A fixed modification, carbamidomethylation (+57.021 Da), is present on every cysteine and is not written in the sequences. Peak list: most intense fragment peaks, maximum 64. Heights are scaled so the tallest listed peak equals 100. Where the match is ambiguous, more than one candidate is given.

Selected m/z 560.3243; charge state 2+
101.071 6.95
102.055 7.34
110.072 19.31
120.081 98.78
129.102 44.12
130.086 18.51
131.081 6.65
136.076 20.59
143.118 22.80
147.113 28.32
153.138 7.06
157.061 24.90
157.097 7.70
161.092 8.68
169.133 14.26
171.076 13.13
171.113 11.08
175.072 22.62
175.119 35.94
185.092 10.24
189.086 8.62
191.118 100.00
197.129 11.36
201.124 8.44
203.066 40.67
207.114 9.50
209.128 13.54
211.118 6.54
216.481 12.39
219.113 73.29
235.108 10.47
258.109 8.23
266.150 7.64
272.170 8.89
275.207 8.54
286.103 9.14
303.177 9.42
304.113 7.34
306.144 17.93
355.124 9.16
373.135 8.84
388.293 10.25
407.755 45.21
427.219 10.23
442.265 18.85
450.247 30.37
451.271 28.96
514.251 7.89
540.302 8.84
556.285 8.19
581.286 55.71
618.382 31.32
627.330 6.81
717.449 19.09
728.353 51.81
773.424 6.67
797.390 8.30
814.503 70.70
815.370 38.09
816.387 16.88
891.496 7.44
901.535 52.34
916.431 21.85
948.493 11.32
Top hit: AFSPVTELKK
ID confidence: 99%
Modified residues: none | Chemical formula: C52H86N12O15 | Error: +0.4 ppm | Bond coverage: 7 of 9 | Protein match: ATP-dependent 6-phosphofructokinase, liver type (PFKL, P17858) | Cleavage: one end was not made by the enzyme | Order not fixed by the main ion series: A1-F2, T6-E7
Fragment assignments:
101.071 6.95 ?
102.055 7.34 immonium E
110.072 19.31 ?
120.081 98.78 immonium F
129.102 44.12 y1-H2O+
130.086 18.51 y1-NH3+
131.081 6.65 ?
136.076 20.59 ?
143.118 22.80 ?
147.113 28.32 y1+
153.138 7.06 ?
157.061 24.90 ?
157.097 7.70 int. SP-CO
161.092 8.68 ?
169.133 14.26 int. PV-CO
171.076 13.13 ?
171.113 11.08 ?
175.072 22.62 ?
175.119 35.94 ?
185.092 10.24 int. SP
189.086 8.62 ?
191.118 100.00 a2+
197.129 11.36 int. PV
201.124 8.44 int. VT
203.066 40.67 ?
207.114 9.50 int. FS-CO
209.128 13.54 ?
211.118 6.54 ?
216.481 12.39 ?
219.113 73.29 b2+
235.108 10.47 int. FS
258.109 8.23 ?
266.150 7.64 ?
272.170 8.89 ?
275.207 8.54 y2+
286.103 9.14 ?
303.177 9.42 ?
304.113 7.34 ?
306.144 17.93 b3+
355.124 9.16 ?
373.135 8.84 ?
388.293 10.25 y3+
407.755 45.21 y7++
427.219 10.23 int. PVTE
442.265 18.85 y8-H2O++
450.247 30.37 ?
451.271 28.96 y8++
514.251 7.89 ?
540.302 8.84 int. PVTEL
556.285 8.19 ?
581.286 55.71 ?
618.382 31.32 y5+
627.330 6.81 ?
717.449 19.09 y6+
728.353 51.81 ?
773.424 6.67 ?
797.390 8.30 ?
814.503 70.70 y7+
815.370 38.09 ?
816.387 16.88 ?
891.496 7.44 ?
901.535 52.34 y8+
916.431 21.85 ?
948.493 11.32 ?

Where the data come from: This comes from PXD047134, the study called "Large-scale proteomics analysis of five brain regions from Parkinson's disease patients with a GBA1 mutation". The biological source of the sample is Homo sapiens. Experimental condition: material: brain tissue; clinical group: idiopathic Parkinson's disease. The digesting enzyme was trypsin. Acquisition: HCD on Q Exactive HF.